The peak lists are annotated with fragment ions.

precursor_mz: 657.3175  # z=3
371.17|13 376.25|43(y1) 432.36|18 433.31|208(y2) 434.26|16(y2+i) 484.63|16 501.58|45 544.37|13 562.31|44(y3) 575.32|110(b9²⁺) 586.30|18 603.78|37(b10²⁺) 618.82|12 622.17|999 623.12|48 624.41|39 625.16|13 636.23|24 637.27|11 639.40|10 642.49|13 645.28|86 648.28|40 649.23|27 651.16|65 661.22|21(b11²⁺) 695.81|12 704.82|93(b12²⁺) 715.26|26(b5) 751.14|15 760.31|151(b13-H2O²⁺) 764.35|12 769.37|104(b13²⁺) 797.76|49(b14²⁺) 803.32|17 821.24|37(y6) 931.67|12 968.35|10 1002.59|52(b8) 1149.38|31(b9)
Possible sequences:
- [TMT6plex]-DSPGETDAFGN[Deamidated]SEGK[TMT6plex]: 99%
Elemental formula: C77[13C]8H130N18[15N]2O33
Share of listed intensity explained: 39%
Bond coverage: 8 of 14
From protein: Glutaminase kidney isoform, mitochondrial (Gls, D3Z7P3)
Residues the ladder does not order: D1-E5, T6-A8

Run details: organism=Mus musculus. The proteins had been digested by trypsin. Peptides were fragmented with CID. MS2 resolution: low (0.5 m/z tolerance).